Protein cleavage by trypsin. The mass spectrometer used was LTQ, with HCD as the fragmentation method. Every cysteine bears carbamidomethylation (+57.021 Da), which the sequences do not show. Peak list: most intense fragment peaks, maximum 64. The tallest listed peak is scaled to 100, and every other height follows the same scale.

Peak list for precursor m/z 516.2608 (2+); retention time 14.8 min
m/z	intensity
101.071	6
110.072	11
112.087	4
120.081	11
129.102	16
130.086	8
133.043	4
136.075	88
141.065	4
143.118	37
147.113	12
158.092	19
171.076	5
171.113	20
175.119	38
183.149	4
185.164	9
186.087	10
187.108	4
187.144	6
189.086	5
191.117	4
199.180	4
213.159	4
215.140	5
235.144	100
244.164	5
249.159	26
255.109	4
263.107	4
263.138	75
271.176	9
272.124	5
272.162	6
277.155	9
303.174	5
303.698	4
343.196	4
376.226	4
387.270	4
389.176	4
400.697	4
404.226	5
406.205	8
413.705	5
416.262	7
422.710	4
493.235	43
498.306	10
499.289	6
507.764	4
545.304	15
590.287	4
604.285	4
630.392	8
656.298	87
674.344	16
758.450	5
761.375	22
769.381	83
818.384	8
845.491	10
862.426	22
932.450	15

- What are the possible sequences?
  VYIYSSGSR
How sure: confident

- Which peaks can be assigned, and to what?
  112.087 (immonium R-NH3); 136.075 (immonium Y); 158.092 (y_1-NH3); 175.119 (y_1); 235.144 (a_2); 249.159 (int(YI-CO)); 263.138 (b_2); 277.155 (int(YI)); 376.226 (b_3); 389.176 (y_4-NH3); 406.205 (y_4); 493.235 (y_5); 656.298 (y_6); 769.381 (y_7); 932.450 (y_8)